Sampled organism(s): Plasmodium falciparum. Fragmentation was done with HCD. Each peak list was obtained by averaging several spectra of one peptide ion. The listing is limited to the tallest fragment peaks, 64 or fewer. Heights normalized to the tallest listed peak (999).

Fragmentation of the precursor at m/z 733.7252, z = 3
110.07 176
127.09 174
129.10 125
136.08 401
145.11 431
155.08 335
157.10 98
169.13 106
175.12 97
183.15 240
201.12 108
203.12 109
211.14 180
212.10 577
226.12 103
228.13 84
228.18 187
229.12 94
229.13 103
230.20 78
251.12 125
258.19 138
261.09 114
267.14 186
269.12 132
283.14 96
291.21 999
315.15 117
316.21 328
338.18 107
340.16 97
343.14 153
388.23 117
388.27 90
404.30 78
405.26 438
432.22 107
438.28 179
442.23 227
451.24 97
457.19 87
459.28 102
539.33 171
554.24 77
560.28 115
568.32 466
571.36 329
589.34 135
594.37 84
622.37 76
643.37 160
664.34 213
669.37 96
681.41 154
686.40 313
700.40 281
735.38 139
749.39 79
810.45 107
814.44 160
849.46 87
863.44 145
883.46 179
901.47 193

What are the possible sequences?
(+144.10)-IEALENSPLFMEIYNK(+144.10)
Match confidence: 99%

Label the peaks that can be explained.
ion	m/z
y1+	291.21
y3+	568.32
y2+	405.26
intact tag	145.11
Y immonium	136.08
b4+	571.36
b5+	700.40
b7+	901.47
b7-H2O+	883.46
b6+	814.44
y4+	681.41
b1+	258.19
y2-NH3+	388.23
y5+	810.45
a1+	230.20

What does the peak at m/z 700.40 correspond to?
The peak at m/z 700.40 is assigned to b5+, which represents the first 5 residues (IEALE), charge 1+.